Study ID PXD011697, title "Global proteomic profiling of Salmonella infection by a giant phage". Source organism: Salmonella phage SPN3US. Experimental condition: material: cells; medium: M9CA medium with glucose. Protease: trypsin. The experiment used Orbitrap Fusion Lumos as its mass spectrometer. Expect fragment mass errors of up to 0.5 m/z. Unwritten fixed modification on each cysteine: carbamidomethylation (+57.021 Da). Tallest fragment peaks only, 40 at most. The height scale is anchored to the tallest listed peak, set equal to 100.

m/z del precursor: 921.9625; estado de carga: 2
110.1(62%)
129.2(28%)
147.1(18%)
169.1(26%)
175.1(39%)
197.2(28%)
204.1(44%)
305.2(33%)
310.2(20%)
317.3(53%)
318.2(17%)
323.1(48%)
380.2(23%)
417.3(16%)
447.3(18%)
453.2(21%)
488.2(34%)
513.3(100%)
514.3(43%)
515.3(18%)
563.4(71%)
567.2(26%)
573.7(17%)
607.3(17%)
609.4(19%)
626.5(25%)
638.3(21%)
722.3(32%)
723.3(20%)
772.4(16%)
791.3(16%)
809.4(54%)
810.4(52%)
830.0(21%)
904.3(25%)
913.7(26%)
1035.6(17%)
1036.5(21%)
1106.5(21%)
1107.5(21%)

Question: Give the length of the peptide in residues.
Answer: Its length is 18 residues.

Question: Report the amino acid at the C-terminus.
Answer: Lysine, written K.

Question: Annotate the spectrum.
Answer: y1 = 147.1 | y2 = 204.1 | y3 = 317.3 | y5 = 513.3 | y6 = 626.5 | b3 = 323.1 | b4 = 380.2 | y1-H2O = 129.2 | b2-NH3 = 169.1 | b12^2 or y6-NH3 = 609.4 | imm. H = 110.1 | y5 M+1 = 514.3

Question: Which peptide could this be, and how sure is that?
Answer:
  NAHGYTCGDIGALPVLGK 0.99